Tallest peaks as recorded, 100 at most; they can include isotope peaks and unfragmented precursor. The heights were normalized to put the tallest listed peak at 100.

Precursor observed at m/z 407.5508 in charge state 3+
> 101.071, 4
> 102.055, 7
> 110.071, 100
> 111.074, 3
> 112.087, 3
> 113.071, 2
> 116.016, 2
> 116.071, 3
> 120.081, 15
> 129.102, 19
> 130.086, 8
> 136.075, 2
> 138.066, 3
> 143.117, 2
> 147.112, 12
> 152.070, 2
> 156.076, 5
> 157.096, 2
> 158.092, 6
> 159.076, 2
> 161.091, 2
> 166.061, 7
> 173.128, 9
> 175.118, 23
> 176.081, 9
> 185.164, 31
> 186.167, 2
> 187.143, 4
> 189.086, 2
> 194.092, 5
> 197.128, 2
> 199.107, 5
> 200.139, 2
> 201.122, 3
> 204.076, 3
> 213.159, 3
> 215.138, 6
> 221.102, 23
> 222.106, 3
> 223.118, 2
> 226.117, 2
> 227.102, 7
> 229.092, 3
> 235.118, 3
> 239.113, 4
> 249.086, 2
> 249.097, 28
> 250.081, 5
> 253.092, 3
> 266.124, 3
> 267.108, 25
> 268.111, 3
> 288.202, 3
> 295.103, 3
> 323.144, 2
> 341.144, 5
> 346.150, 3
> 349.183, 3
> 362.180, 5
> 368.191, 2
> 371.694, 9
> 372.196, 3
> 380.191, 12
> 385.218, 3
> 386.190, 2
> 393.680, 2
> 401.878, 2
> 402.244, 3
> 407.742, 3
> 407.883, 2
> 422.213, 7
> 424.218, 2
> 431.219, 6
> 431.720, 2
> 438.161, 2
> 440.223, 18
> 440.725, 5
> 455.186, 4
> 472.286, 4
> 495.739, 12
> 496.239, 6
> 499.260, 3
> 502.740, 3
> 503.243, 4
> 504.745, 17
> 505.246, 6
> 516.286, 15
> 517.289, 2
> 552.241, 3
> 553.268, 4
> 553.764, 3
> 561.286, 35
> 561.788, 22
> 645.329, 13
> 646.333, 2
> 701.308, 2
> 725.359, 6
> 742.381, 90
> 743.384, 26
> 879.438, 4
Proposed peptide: VIEHPENNLR
Confidence: very high, 99%
Close rivals: none in contention
Modified residues: none; Precursor mass error: -0.3 ppm; Matched intensity: 72%; Backbone bonds with an ion: 9 of 9; Residues the ladder does not order: none
Marked peaks: 110.071 Imm-H, 742.381 y6+, 561.286 y9++, 185.164 a2+, 249.097 internal EH-H2O, 743.384 y6+ M+1, 267.108 internal EH, 175.118 y1+, 561.788 y9++ M+1, 440.223 y7++, 504.745 y8++, 516.286 y4+, 645.329 y5+, 380.191 internal IEH, 495.739 y8-H2O++, 371.694 y6++, 102.055 Imm-E, 227.102 internal PE, 725.359 y6-NH3+, 496.239 y8-H2O++ M+1, 505.246 y8++ M+1, 431.219 y7-H2O++, 158.092 y1-NH3+, 440.725 y7++ M+1, 362.180 internal IEH-H2O, 341.144 internal PEN, 199.107 internal PE-CO, 455.186 internal PENN, 879.438 y7+, 239.113 internal EH-CO, 229.092 internal NN, 402.244 y3+, 499.260 y4-NH3+, 112.087 Imm-R-NH3, 288.202 y2+, 213.159 b2+, 385.218 y3-NH3+, 235.118 internal HP, 111.074 Imm-H M+1, 268.111 internal EH M+1, 372.196 y6++ M+1, 431.720 y7-H2O++ M+1, 517.289 y4+ M+1, 186.167 a2+ M+1, 646.333 y5+ M+1, 401.878 p-NH3+++

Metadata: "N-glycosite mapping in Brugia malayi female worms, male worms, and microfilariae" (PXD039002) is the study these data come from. The sample derives from Brugia malayi. Sample details: material: whole worms; time: adult male; treatment: PNGase F deglycosylation in 18O water; extract: total tryptic peptides (no enrichment). The sample was digested using trypsin. The instrument in this experiment was Q Exactive.